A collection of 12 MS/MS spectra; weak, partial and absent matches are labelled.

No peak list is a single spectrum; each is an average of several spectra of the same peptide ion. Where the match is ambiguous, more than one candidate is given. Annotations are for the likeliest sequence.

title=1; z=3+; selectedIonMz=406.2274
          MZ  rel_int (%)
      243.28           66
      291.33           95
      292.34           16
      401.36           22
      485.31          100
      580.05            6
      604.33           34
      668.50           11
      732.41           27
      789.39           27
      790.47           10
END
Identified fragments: 243.28 -> y3²⁺, 291.33 -> y1, 485.31 -> y3, 604.33 -> b5, 732.41 -> b6, 789.39 -> b7, 790.47 -> b7 iso1
Suggested sequence: [iTRAQ4plex]-GPFTGQGHK[iTRAQ4plex], 0.99
Modifications: an iTRAQ 4-plex tag on the N-terminus and an iTRAQ 4-plex tag on K9; Matched intensity: 87%; Source protein: Photosystem I P700 chlorophyll a apoprotein A1 (psaA, P56766); Protein's organism: Arabidopsis thaliana; Order taken from the database: G1-G5

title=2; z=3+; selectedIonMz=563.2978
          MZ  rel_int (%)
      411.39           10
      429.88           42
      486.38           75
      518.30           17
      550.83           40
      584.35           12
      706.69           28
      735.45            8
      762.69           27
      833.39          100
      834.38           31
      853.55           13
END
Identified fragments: 486.38 -> y7²⁺, 550.83 -> y8²⁺, 584.35 -> y3
Suggested sequence: [iTRAQ4plex]-LGC[Carbamidomethyl]IEDTGNHK[iTRAQ4plex]R, 0.90
Modifications: an iTRAQ 4-plex tag on the N-terminus, carbamidomethylation on C3 and an iTRAQ 4-plex tag on K11; Matched intensity: 31%; Source protein: Heat shock protein 90-5, chloroplastic (HSP90-5, Q9SIF2); Protein's organism: Arabidopsis thaliana; Order taken from the database: L1-I4, D6-N9, H10-R12

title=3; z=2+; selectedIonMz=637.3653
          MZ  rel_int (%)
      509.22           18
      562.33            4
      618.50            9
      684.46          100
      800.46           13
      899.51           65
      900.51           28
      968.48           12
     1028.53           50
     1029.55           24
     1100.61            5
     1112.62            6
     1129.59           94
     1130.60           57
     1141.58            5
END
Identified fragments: 562.33 -> a4, 684.46 -> y6, 800.46 -> b6, 899.51 -> y8, 900.51 -> y8 iso1, 968.48 -> b8-H2O, 1028.53 -> y9, 1029.55 -> y9 iso1
Suggested sequence: [iTRAQ4plex]-TETNPLSVLR, 0.90
Modifications: an iTRAQ 4-plex tag on the N-terminus; Matched intensity: 61%; Source protein: Small ribosomal subunit protein uS7cz/uS7cy (rps7-A, P61841); Protein's organism: Arabidopsis thaliana; Order taken from the database: T3-N4, P5-L6, S7-R10

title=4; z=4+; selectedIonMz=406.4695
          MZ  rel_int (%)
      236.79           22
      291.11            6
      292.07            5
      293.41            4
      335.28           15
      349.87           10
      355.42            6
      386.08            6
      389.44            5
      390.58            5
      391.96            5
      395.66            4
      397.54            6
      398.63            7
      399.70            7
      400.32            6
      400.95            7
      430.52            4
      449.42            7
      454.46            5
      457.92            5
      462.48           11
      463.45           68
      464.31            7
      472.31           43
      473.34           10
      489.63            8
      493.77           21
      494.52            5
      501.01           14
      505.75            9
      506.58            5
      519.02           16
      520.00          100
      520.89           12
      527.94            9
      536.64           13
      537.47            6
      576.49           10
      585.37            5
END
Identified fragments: 236.79 -> y3²⁺, 335.28 -> y2, 349.87 -> y5²⁺, 457.92 -> y7²⁺, 463.45 -> b5²⁺, 472.31 -> y3, 473.34 -> y3 iso1, 520.00 -> b6²⁺, 576.49 -> b7²⁺, 585.37 -> y4
Suggested sequence: [iTRAQ4plex]-YK[iTRAQ4plex]ESELIHC[Carbamidomethyl]R, 0.99
Modifications: an iTRAQ 4-plex tag on the N-terminus, an iTRAQ 4-plex tag on K2 and carbamidomethylation on C9; Matched intensity: 56%; Source protein: Chlorophyll a-b binding protein 6, chloroplastic (LHCA1, Q01667); Protein's organism: Arabidopsis thaliana; Order taken from the database: Y1-E3, S4-E5, C9-R10

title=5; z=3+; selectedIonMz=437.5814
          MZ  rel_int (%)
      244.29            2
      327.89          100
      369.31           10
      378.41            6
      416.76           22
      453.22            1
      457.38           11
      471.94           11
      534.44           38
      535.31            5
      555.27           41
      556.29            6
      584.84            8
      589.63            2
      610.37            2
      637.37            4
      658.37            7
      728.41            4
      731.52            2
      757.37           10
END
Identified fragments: 244.29 -> b1, 327.89 -> y5²⁺, 369.31 -> y3, 457.38 -> b3, 471.94 -> b7²⁺, 534.44 -> y9²⁺, 637.37 -> y5-NH3
Suggested sequence: [iTRAQ4plex]-VNVAEERPPR, 0.90
Modifications: an iTRAQ 4-plex tag on the N-terminus; Matched intensity: 60%; Source protein: 31 kDa ribonucleoprotein, chloroplastic (CP31A, Q04836); Protein's organism: Arabidopsis thaliana; Order taken from the database: N2-V3, A4-E5, E6-R7, P8-R10

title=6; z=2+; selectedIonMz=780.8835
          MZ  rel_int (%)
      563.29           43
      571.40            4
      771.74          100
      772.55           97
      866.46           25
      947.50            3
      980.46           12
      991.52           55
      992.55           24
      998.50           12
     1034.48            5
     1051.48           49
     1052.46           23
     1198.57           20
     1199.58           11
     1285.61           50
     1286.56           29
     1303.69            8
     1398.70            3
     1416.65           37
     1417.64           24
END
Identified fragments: 563.29 -> y5, 771.74 -> prec-H2O²⁺, 947.50 -> y9-NH3, 980.46 -> b8-H2O, 998.50 -> b8, 1034.48 -> y10-NH3, 1051.48 -> y10, 1052.46 -> y10 iso1, 1198.57 -> y11, 1199.58 -> y11 iso1, 1285.61 -> y12, 1286.56 -> y12 iso1
Suggested sequence: [iTRAQ4plex]-MSFSVNTSPFSGR, 0.90
Modifications: an iTRAQ 4-plex tag on the N-terminus; Matched intensity: 56%; Source protein: Putative elongation factor TypA-like SVR3, chloroplastic (SVR3, F4K410); Protein's organism: Arabidopsis thaliana; Order taken from the database: S4-S8, P9-R13

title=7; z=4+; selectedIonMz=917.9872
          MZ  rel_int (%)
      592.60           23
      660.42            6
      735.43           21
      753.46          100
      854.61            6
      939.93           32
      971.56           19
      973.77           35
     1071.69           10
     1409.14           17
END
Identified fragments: 592.60 -> b8²⁺, 735.43 -> y5-H2O, 753.46 -> y5, 973.77 -> b6, 1409.14 -> b24²⁺
Suggested sequence: [iTRAQ4plex]-VNITEK[iTRAQ4plex]PIASSPDLSVLQSEDSAFVDSPYK[iTRAQ4plex], 0.60

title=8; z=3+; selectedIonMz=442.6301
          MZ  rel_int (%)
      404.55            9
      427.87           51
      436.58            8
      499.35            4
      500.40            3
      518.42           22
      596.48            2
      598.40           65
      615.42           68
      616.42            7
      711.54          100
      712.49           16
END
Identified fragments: 436.58 -> prec-H2O³⁺, 499.35 -> b4, 518.42 -> y3, 598.40 -> b5, 615.42 -> y4, 616.42 -> y4 iso1, 711.54 -> b6, 712.49 -> b6 iso1
Suggested sequence: [iTRAQ4plex]-AVALVLPNLK[iTRAQ4plex], 0.99
Modifications: an iTRAQ 4-plex tag on the N-terminus and an iTRAQ 4-plex tag on K10; Matched intensity: 82%; Order taken from the database: A1-L4, N8-K10

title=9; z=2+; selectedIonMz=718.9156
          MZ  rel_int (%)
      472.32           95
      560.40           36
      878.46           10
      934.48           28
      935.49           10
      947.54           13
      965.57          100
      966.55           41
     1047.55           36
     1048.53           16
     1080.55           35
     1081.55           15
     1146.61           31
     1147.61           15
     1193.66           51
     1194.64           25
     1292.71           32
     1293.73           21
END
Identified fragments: 472.32 -> b3, 560.40 -> y4, 934.48 -> b7, 935.49 -> b7 iso1, 947.54 -> y7-H2O, 965.57 -> y7, 966.55 -> y7 iso1, 1047.55 -> b8, 1048.53 -> b8 iso1, 1080.55 -> y8, 1081.55 -> y8 iso1, 1146.61 -> b9, 1147.61 -> b9 iso1, 1193.66 -> y9, 1194.64 -> y9 iso1
Suggested sequence: [iTRAQ4plex]-VLDEEFGIVK[iTRAQ4plex], 0.99
Modifications: an iTRAQ 4-plex tag on the N-terminus and an iTRAQ 4-plex tag on K10; Matched intensity: 90%; Source protein: Glyceraldehyde-3-phosphate dehydrogenase GAPB, chloroplastic (GAPB, P25857); Protein's organism: Arabidopsis thaliana; Order taken from the database: E4-F6

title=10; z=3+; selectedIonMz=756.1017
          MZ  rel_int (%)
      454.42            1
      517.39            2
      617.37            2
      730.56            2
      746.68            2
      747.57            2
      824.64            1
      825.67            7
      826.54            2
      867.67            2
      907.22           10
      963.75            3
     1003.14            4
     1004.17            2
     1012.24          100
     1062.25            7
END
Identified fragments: 454.42 -> b3, 730.56 -> b5, 825.67 -> y12²⁺, 867.67 -> b13²⁺, 907.22 -> y13²⁺, 963.75 -> y14²⁺, 1003.14 -> y15-H2O²⁺, 1012.24 -> y15²⁺
Suggested sequence: [iTRAQ4plex]-VPLYIGSTEEVEK[iTRAQ4plex]LEK[iTRAQ4plex], 0.90
Modifications: an iTRAQ 4-plex tag on the N-terminus, an iTRAQ 4-plex tag on K13 and an iTRAQ 4-plex tag on K16; Matched intensity: 87%; Source protein: Fructose-1,6-bisphosphatase 1, chloroplastic (CFBP1, P25851); Protein's organism: Arabidopsis thaliana; Order taken from the database: G6-K13, L14-K16

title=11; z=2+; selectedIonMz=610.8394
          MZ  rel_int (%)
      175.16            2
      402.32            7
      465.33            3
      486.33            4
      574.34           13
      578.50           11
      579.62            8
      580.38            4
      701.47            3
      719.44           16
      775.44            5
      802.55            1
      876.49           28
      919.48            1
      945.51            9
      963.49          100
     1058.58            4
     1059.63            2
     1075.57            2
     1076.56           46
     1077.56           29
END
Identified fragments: 175.16 -> y1, 402.32 -> b3, 574.34 -> y6, 775.44 -> b8, 876.49 -> y10, 919.48 -> a10, 945.51 -> y11-H2O, 963.49 -> y11
Suggested sequence: [iTRAQ4plex]-LSGTGSAGATVR, 0.99
Modifications: an iTRAQ 4-plex tag on the N-terminus; Matched intensity: 55%; Source protein: Phosphoglucomutase, chloroplastic (PGMP, Q9SCY0); Protein's organism: Arabidopsis thaliana; Order taken from the database: T4-S6, A7-G8, A9-V11

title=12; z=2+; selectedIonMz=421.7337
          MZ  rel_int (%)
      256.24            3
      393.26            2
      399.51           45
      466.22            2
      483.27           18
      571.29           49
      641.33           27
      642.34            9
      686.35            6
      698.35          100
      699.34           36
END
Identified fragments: 466.22 -> y5-NH3, 483.27 -> y5, 571.29 -> b6, 641.33 -> y7, 642.34 -> y7 iso1
Suggested sequence: [iTRAQ4plex]-GGTGPGPR, 0.90
Modifications: an iTRAQ 4-plex tag on the N-terminus; Matched intensity: 36%; Source protein: N-(sulfonatooxy)alkenimidothioic acid sulfate-lyase (epithionitrile-forming) (ESP, Q8RY71); Protein's organism: Arabidopsis thaliana; Order taken from the database: G2-T3, G4-G6, P7-R8

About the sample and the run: Organism: Arabidopsis thaliana. The fragmentation method was CID. Low-resolution MS/MS; allow 0.5 m/z on fragment masses.